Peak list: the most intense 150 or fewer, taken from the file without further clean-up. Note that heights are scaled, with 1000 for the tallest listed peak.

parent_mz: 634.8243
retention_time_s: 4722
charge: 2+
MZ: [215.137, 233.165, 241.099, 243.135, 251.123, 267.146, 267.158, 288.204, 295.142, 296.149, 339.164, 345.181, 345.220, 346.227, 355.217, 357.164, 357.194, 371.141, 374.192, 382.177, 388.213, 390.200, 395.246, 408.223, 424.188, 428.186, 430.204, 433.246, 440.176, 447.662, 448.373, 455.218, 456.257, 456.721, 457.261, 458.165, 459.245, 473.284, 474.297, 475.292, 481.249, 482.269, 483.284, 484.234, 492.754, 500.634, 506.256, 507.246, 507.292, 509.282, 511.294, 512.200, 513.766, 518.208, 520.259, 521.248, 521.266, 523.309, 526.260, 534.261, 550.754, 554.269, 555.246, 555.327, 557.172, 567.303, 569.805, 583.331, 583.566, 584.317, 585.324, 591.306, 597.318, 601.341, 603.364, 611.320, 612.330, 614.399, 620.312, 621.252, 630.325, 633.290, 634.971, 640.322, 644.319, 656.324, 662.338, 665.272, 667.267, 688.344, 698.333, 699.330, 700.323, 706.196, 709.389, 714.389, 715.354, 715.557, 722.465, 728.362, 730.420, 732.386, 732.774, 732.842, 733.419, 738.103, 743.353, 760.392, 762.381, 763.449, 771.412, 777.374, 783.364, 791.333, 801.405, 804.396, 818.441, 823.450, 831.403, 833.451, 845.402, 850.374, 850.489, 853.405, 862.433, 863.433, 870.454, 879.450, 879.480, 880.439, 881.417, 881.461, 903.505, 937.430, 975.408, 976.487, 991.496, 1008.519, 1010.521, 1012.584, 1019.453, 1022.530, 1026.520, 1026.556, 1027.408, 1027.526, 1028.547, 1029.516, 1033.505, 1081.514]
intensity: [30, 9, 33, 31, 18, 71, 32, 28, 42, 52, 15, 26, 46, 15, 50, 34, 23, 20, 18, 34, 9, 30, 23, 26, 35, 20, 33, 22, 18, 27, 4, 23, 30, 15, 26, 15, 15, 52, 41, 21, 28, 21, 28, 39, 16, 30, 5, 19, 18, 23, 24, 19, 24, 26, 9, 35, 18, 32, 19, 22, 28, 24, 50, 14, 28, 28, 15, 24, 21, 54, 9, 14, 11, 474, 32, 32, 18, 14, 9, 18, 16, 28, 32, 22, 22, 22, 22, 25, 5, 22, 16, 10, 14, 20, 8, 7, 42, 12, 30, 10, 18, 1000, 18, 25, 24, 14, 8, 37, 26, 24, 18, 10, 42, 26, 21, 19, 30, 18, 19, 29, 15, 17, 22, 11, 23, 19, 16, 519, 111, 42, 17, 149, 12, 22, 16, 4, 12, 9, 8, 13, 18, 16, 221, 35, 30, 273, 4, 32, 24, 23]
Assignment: ELFFMQQVAR
Reliability: 99%
Also possible: n/a
Molecular formula: C58H89N15O15S
Cleavages seen: 6 of 9
Residues whose order the peaks leave open: E1-L2, V8-R10
Peak identities:
215.137 → a2
243.135 → b2
295.142 → FF internal
345.220 → y3
346.227 → y3 isotope
390.200 → b3
456.257 → y4-NH3
473.284 → y4
513.766 → y8++
584.317 → y5-NH3
585.324 → y5-NH3 isotope
601.341 → y5
715.354 → y6-NH3
732.386 → y6
862.433 → y7-NH3
863.433 → y7-NH3 isotope
879.450 → y7
1026.520 → y8
1027.526 → y8 isotope

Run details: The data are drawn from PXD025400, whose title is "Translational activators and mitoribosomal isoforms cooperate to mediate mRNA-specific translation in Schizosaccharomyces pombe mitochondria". Source species: Schizosaccharomyces pombe 927. The sample: material: mitochondria; extract: anti-cMyc immunoprecipitate. For digestion, trypsin was used. Mass spectrometer used: timsTOF Pro.